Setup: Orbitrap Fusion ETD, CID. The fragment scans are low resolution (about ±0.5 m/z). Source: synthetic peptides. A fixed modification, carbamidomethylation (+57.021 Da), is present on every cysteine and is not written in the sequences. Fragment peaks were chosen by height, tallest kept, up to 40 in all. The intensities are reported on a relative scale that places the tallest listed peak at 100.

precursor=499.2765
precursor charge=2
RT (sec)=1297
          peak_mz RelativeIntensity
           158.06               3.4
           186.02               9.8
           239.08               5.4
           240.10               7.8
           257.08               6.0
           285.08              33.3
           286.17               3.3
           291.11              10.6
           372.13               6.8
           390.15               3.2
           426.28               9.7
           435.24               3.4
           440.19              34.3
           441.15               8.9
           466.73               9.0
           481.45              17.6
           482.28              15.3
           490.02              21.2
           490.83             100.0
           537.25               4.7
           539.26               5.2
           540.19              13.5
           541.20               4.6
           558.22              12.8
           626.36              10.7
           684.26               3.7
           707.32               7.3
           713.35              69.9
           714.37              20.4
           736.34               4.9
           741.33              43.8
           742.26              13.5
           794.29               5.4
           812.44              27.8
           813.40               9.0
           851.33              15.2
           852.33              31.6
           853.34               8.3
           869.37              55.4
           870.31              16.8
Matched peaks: 869.37 is y8; 741.33 is y7; 852.33 is y8-NH3; 490.02 is precursor-H2O²⁺; 870.31 is y8 13C; 851.33 is b8; 742.26 is y7 13C; 291.11 is y3; 186.02 is y2-H2O; 426.28 is b8²⁺ or y8-H2O²⁺; 853.34 is y8-NH3 13C; 240.10 is b2-NH3; 707.32 is b6; 372.13 is y4-H2O; 257.08 is b2; 794.29 is b7; 239.08 is b2-H2O; 537.25 is y5; 684.26 is y6; 435.24 is y8²⁺; 390.15 is y4
Interpretation: KQGFFVSGK
ID confidence: 0.99
Also possible: none close
Molecular formula: C47H72N12O12 | Calculated mass: 996.5393 Da | Error: -0.8 ppm | Share of listed intensity explained: 42%